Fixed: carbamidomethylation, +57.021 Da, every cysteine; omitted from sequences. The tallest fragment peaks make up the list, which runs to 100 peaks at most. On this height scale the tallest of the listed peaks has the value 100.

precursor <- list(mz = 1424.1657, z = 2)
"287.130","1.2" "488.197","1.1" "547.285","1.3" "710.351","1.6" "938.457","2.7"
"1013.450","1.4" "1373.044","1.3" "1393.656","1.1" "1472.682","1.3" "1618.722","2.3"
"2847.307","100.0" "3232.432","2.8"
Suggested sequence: AQSFIYIDPAQM[Oxidation]TDSTSWLESQQGK
Confidence: 60%
Precursor neutral mass: 2846.317 Da
Labelled peaks: precursor (2847.307), b8 (938.457), b6 (710.351), b5 (547.285), b3 (287.130)

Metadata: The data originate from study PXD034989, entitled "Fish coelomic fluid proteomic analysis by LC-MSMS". The proteins were cleaved with trypsin. The mass spectrometer was timsTOF Pro.